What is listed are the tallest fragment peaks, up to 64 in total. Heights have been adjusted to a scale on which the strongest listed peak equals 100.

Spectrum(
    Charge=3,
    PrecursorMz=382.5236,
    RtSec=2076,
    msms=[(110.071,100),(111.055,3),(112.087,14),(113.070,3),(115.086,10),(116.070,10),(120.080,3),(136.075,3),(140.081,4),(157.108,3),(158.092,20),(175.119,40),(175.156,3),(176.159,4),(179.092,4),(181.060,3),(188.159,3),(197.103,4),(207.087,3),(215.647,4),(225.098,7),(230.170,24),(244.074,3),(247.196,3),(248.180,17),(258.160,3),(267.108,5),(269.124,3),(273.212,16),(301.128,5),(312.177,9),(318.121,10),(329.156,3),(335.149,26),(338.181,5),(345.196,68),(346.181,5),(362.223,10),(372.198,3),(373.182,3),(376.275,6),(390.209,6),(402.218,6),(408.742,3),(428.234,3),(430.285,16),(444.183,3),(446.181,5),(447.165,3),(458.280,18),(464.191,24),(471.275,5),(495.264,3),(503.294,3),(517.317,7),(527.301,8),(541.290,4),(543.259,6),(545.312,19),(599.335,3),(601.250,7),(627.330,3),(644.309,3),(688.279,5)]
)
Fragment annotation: 175.119: y1 +R | 335.149: y2 +C(+57.02) | 464.191: y3 +E | 601.250: y4 +H | 301.128: y4(2+) | 688.279: y5 +S | 345.196: b1 +(+229.16)-D | 458.280: b2 +I | 545.312: b3 +S | 157.108: y1-H2O | 158.092: y1-NH3 | 318.121: y2-NH3 | 446.181: y3-H2O | 447.165: y3-NH3 | 527.301: b3-H2O | 430.285: a2 | 517.317: a3 | 197.103: internal SH-CO | 207.087: internal SH-H2O | 225.098: internal SH | 267.108: internal HE | 338.181: internal ISH | 110.071: H immonium | 112.087: R-NH3 immonium | 230.170: cleaved tag
Candidate: (+229.16)-DISHEC(+57.02)R
P(correct): 99%
Other possibilities: none
Modified residues: a TMT 6/10/11-plex tag on the N-terminus and carbamidomethylation on C6
Molecular formula: C43[13C]4H77N14[15N]O16S
Error: -0.7 ppm
Intensity explained: 70%
Cleavages seen: 6 of 6
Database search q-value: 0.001
Protein: Zinc finger protein 106 (ZNF106, Q9H2Y7)
Observed mass: 1144.549 Da
Stretches of unproven order: none

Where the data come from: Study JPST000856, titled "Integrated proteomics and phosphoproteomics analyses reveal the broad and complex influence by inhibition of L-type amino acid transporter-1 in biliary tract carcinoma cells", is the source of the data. The sample was sourced from Homo sapiens. Sample details: strain: KKU-213; material: biliary tract cancer cells; extract: whole proteome. Proteolysis: trypsin. Run on Q Exactive.